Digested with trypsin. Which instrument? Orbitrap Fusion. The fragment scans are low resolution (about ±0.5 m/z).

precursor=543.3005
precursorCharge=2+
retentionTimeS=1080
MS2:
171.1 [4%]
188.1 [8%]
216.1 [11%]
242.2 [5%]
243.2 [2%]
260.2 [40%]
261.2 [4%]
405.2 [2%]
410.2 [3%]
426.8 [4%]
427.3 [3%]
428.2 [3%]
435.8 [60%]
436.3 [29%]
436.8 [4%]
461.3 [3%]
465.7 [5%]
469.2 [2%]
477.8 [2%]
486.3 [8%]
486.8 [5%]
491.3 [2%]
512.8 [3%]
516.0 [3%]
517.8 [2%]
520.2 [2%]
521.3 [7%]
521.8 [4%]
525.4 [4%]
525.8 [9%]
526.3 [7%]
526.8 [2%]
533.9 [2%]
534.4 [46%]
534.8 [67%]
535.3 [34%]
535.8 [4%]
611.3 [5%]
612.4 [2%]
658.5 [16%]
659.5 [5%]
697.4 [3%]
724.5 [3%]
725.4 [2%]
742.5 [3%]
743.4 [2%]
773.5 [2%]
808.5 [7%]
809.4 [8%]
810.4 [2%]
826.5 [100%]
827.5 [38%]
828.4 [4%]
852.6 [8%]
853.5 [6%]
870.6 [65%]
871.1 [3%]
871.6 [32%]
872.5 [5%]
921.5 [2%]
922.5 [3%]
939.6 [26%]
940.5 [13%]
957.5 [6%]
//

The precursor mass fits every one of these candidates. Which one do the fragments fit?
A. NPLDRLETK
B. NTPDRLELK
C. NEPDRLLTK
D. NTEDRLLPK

Candidate B. Matches (b and y ions) = 2 for A, 11 for B, 4 for C and 5 for D.

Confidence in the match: firm, 99%
Annotated peaks: a2 = 188.1, b2 = 216.1, y2-H2O = 242.2, y2 = 260.2, b4-H2O = 410.2, y7++ = 435.8, y8++ = 486.3, prec-H2O++ = 534.4, y5 = 658.5, y5 M+1 = 659.5, b6 = 697.4, y6 = 773.5, b7-H2O = 808.5, b7-NH3 = 809.4, b7-NH3 M+1 = 810.4, b7 = 826.5, b7 M+1 = 827.5, y7-H2O = 852.6, y7 = 870.6, b8-H2O = 921.5, b8-NH3 = 922.5, b8 = 939.6, b8 M+1 = 940.5